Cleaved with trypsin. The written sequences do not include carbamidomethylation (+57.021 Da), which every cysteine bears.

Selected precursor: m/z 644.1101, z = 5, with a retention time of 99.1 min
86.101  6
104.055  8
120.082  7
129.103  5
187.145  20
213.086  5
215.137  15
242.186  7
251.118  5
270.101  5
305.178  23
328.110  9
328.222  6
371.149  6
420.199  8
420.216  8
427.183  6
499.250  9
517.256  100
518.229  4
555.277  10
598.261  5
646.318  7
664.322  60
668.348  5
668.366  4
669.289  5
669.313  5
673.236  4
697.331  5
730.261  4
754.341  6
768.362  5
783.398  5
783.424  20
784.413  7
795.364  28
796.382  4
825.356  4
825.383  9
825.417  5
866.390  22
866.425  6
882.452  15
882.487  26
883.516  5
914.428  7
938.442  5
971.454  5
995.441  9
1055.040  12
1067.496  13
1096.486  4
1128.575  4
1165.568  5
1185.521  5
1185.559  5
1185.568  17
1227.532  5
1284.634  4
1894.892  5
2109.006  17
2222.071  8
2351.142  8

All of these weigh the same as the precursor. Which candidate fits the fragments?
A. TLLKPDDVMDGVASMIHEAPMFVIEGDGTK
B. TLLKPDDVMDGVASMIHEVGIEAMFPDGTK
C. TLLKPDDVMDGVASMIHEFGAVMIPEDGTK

It's B: TLLKPDDVMDGVASMIHEVGIEAMFPDGTK.

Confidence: 99%
Fragment ions: immonium M at 104.06, immonium F at 120.08, y1-H2O at 129.10, a2 at 187.15, int PD at 213.09, b2 at 215.14, int LK at 242.19, y3 at 305.18, int PDD at 328.11, b3 at 328.22, y4 at 420.22, y5-H2O at 499.25, y5 at 517.26, y6-H2O at 646.32, y6 at 664.32, y13 2+ at 697.33, b7 at 783.42, y7 at 795.36, y8 at 866.39, b8 at 882.49, b27 3+ at 971.45, y9 at 995.44, b20 2+ at 1055.04, b10 at 1128.58, y11 at 1165.57, b11 at 1185.57, b12 at 1284.63, b20 at 2109.01, b21 at 2222.07, b22 at 2351.14